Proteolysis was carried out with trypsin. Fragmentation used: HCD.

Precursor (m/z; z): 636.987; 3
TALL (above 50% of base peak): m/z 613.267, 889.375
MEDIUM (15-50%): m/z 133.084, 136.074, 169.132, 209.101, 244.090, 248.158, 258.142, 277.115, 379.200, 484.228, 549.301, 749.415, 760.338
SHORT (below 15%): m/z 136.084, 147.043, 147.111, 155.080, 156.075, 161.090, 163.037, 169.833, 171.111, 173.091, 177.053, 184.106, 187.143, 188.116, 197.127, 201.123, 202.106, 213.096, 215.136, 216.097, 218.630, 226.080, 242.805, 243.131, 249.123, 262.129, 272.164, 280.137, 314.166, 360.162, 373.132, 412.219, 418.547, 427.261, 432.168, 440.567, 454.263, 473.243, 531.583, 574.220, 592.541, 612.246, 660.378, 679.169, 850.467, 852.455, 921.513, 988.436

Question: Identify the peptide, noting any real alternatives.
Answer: HAAGFEFEVATISGLMTK 99%

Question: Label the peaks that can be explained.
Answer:
147.111: y1
155.080: int AT-18
171.111: int VA
173.091: int AT
187.143: int TI-28
197.127: int TI-18
201.123: int IS
209.101: b2
215.136: int TI
248.158: y2
249.123: int FE-28
258.142: int ISG
262.129: b3-18
277.115: int FE
280.137: b3
379.200: y3
484.228: b5
549.301: y5
613.267: b6
749.415: y7
760.338: b7
850.467: y8
889.375: b8
988.436: b9

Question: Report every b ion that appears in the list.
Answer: b2, b3, b5, b6, b7, b8 and b9.

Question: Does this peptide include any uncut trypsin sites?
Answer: No missed cleavages.

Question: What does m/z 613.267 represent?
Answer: m/z 613.267 is identified as b6, representing the first 6 residues (HAAGFE), charge 1+.